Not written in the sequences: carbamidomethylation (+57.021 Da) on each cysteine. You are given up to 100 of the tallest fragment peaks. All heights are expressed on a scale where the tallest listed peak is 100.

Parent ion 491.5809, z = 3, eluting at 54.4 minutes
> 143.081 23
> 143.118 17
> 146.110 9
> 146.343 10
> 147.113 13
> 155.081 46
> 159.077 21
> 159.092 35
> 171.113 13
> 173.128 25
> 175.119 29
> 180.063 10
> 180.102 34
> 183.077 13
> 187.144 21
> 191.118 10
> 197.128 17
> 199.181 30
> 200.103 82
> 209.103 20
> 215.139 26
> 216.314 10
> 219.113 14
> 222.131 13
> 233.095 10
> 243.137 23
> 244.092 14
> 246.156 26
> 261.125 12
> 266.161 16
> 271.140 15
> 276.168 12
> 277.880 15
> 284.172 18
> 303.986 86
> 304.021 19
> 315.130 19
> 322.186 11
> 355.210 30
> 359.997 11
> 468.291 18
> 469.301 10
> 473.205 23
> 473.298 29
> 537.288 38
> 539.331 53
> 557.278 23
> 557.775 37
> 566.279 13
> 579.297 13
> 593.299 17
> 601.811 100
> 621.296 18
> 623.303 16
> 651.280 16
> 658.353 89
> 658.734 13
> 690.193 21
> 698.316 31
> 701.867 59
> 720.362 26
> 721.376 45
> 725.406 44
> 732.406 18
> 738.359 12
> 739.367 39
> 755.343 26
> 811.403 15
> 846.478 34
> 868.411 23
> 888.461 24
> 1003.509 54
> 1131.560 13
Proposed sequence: AGAAAQDYWALAHK
Estimated confidence: 99%
Close rivals: none in contention
Modifications: none | Calculated mass: 1471.7208 Da | Precursor error: +0.0 ppm | Protein match: IQ motif and Sec7 domain ArfGEF 1 (IQSEC1, A0AAA9TXB2) | Position in protein: 466-479 | Protein's organism: Bos taurus | Observed mass: 1471.721 Da
Fragment ions: {"601.81": "y10 2+", "200.10": "b3", "1003.51": "y8", "539.33": "y5", "725.41": "y6", "557.78": "y9-NH3 2+", "159.09": "imm(W)", "355.21": "y3", "888.46": "y7", "557.28": "y9-H2O 2+", "315.13": "internal-AQD", "284.17": "y2", "468.29": "y4", "593.30": "y10-NH3 2+", "266.16": "y2-H2O", "271.14": "b4", "1131.56": "y9", "147.11": "y1", "566.28": "y9 2+", "322.19": "internal-LAH"}

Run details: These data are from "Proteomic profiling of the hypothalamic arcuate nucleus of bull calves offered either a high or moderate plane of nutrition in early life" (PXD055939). Species of origin: Bos taurus. The study asks how a high versus moderate plane of nutrition from 2 to 12 weeks of age affects the proteome of the hypothalamic arcuate nucleus in dairy bull calves, in the context of earlier reproductive development. Arcuate nucleus tissue was collected at 12 weeks of age from calves in both diet groups and analysed by label-free proteomics, alongside miRNA and mRNA sequencing. Experimental condition: material: hypothalamic arcuate nucleus. Protease: trypsin. Acquisition details: instrument Q Exactive HF, fragmentation HCD.